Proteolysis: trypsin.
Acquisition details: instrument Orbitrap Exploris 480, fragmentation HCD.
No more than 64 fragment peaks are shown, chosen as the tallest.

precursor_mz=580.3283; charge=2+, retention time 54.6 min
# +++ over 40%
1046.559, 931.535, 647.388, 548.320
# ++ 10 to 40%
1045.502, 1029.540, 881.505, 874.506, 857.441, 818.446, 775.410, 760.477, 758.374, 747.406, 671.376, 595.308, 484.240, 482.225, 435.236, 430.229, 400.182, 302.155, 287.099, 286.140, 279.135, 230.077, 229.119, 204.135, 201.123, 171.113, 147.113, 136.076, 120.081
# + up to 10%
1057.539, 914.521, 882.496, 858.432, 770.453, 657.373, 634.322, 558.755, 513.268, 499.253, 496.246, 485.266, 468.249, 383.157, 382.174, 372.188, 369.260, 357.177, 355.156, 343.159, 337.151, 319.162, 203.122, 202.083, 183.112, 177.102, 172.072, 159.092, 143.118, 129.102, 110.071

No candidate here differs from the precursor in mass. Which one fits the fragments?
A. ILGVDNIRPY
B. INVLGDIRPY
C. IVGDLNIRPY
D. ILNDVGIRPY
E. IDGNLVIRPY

Choice E, IDGNLVIRPY.

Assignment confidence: near certain
Marked peaks:
- Imm-Y, 136.076
- internal GN, 172.072
- a2, 201.123
- b2, 229.119
- y2, 279.135
- b3, 286.140
- internal DGN, 287.099
- internal VIR, 369.260
- a4, 372.188
- b4-H2O, 382.174
- b4-NH3, 383.157
- b4, 400.182
- y3, 435.236
- b5-NH3, 496.246
- b5, 513.268
- y4, 548.320
- b6-NH3, 595.308
- y5, 647.388
- y6, 760.477
- y7, 874.506
- y8-NH3, 914.521
- y8, 931.535
- y9-NH3, 1029.540
- y9, 1046.559